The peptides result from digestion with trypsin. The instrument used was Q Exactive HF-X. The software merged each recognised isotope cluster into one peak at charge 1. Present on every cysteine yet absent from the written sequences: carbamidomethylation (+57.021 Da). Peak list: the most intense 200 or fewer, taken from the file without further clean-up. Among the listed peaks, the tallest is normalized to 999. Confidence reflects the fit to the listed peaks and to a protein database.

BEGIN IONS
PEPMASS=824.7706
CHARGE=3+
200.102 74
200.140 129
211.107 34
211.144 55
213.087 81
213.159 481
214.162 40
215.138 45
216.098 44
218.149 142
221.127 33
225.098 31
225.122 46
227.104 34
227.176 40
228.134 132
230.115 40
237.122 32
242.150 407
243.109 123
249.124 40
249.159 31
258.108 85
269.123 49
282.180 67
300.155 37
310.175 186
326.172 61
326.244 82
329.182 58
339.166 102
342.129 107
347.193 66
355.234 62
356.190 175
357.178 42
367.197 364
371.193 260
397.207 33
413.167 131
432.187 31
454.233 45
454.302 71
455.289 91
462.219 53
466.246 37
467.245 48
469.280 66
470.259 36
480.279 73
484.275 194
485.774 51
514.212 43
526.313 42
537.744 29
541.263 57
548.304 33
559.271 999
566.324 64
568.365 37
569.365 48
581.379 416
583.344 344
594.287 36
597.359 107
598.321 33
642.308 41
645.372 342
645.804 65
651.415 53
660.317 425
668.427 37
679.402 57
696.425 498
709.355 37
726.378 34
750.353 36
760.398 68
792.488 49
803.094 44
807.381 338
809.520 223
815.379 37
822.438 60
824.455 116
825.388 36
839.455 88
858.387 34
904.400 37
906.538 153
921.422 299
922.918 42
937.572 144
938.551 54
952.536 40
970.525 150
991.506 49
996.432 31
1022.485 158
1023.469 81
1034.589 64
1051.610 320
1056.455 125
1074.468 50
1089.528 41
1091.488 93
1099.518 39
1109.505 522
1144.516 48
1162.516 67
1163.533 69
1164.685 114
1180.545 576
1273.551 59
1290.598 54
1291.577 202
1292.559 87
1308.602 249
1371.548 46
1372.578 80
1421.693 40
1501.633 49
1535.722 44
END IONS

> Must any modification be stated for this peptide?
None.

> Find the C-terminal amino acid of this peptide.
K, lysine.

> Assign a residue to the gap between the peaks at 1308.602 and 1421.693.
Gap 113.091: leucine or isoleucine (L/I), residue mass 113.084.

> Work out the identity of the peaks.
y2 +AK	218.149
y3 +E	347.193
y4 +D	462.219
y5 +P	559.271
y6 +T	660.317
y7 +F	807.381
y8 +N	921.422
y9 +T	1022.485
y10 +S	1109.505
y11 +A	1180.545
y12 +Q	1308.602
y13 +I	1421.693
y14 +N	1535.722
b2 +VI	213.159
b3 +L	326.244
b4 +Q	454.302
b5 +E	583.344
b6 +I	696.425
b7 +L	809.520
b8 +Q	937.572
b9 +N	1051.610
b10 +I	1164.685
y2-H2O	200.140
y3-H2O	329.182
y5-H2O	541.263
y6-H2O	642.308
y8-NH3	904.400
y10-H2O	1091.488
y11-H2O	1162.516
y11-NH3	1163.533
y12-H2O	1290.598
y12-NH3	1291.577
y12-H2O^2+	645.804
b5-NH3	566.324
b6-NH3	679.402
b7-NH3	792.488
b9-NH3	1034.589
internal QA	200.102
internal PD	213.087
internal TN	216.098
internal FT-CO	221.127
internal IL	227.176
internal NI	228.134
internal LQ	242.150
internal QN	243.109
internal FT	249.124
internal QE	258.108
internal PDE	342.129
internal ILQ	355.234
internal LQN	356.190
internal LQE	371.193
internal PDEA	413.167
internal ILQE	484.275
b2 M+1	214.162

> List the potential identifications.
VILQEILQNIQASTNFTPDEAK (confidence 99%)

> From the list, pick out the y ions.
y2, y3, y4, y5, y6, y7, y8, y9, y10, y11, y12, y13 and y14.

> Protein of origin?
Glutamate--tRNA ligase (gltX, P31970, Picosynechococcus sp.), residues 402 to 423.

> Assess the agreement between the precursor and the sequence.
The calculated m/z equals 824.7709; accordingly, the error equals -0.3 ppm.